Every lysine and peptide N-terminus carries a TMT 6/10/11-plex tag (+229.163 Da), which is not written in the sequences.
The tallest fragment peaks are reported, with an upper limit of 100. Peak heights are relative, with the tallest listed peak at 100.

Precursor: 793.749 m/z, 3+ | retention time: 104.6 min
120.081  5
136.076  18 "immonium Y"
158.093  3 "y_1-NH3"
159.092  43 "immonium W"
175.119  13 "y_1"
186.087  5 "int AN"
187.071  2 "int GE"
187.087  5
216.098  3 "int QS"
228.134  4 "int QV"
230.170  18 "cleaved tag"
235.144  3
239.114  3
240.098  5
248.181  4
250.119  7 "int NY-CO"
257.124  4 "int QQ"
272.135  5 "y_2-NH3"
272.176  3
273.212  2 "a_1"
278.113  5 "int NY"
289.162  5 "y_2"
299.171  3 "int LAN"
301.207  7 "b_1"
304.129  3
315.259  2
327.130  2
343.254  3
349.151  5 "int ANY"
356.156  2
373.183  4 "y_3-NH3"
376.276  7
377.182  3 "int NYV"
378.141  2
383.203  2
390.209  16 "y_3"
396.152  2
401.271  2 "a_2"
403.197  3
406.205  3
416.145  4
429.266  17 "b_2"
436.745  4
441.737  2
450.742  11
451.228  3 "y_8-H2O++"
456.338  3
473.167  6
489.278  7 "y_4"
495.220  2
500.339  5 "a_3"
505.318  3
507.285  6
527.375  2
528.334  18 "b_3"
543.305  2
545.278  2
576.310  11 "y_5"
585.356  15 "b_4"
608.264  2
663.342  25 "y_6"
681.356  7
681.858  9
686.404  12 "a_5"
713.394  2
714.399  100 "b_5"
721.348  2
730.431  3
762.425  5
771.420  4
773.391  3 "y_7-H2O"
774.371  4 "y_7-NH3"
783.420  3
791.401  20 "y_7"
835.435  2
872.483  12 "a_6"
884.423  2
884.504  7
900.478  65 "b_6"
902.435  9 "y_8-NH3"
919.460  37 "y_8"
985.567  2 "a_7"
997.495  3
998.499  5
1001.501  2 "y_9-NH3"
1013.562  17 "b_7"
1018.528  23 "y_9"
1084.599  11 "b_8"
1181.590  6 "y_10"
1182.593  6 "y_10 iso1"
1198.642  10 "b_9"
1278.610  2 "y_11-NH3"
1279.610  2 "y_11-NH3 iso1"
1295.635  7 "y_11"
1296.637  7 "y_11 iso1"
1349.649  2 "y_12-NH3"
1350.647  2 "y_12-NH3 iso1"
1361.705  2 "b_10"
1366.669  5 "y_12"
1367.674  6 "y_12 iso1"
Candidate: AQVGEWLANYVQQSSVTNR
Confidence in the match: 99%
Mods: only the fixed ones
Calculated monoisotopic mass: 2378.2182 Da
Matched intensity: 80%
Observed mass: 2378.225 Da

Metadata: The sample derives from Drosophila melanogaster. Sample conditions: run type: fraction series; strain: w1118; material: thorax (skeletal muscle), male; mixed conditions: age 1 week and 8 weeks; fraction: 13. Digestion: trypsin. Instrument: Orbitrap Fusion, HCD.